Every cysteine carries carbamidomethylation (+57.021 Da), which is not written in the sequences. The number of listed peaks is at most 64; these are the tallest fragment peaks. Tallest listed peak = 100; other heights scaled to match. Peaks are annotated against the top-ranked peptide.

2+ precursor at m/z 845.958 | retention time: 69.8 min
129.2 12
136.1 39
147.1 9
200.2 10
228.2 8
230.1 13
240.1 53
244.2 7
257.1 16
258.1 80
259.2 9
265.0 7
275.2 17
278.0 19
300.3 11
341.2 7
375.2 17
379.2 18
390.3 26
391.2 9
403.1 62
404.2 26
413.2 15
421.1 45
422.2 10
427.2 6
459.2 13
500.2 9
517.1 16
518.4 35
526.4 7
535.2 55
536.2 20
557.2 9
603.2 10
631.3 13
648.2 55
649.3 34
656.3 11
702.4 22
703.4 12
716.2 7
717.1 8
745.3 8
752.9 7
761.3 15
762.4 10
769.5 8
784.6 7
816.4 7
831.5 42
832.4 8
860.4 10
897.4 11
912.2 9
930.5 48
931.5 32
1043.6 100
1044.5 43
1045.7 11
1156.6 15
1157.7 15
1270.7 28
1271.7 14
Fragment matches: 147.1: y1 | 275.2: y2 | 390.3: y3 | 518.4: y4 | 631.3: y5 | 702.4: y6 | 831.5: y7 | 930.5: y8 | 1043.6: y9 | 1156.6: y10 | 1270.7: y11 | 258.1: b3 | 421.1: b4 | 535.2: b5 | 648.2: b6 | 761.3: b7 | 860.4: b8 | 257.1: y2-H2O | 500.2: y4-H2O | 240.1: b3-H2O | 403.1: b4-H2O | 230.1: a3 | 129.2: a2 or y1-H2O | 136.1: imm(Y) | 391.2: y3 isotope | 422.2: b4 isotope | 536.2: b5 isotope | 703.4: y6 isotope | 832.4: y7 isotope | 931.5: y8 isotope | 1044.5: y9 isotope | 1271.7: y11 isotope
Peptide: (fo)-GATYNIIVEALKDQK - 0.90
Modifications: formylation on the N-terminus
Calculated mass: 1689.8938 Da
Explained intensity: 73%
Backbone bonds with an ion: 12 of 14
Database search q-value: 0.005
Observed mass: 1689.901 Da
Order taken from the database: G1-T3

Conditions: The sample comes from Sus scrofa domesticus. Recorded for this sample: strain: Duroc; material: seminal plasma extracellular vesicles; method: nano-LC C18, Orbitrap Fusion Lumos, positive mode, data-dependent acquisition. Enzymatic digestion was performed using trypsin. For these spectra the fragmentation method was HCD. MS2 resolution: low (0.5 m/z tolerance).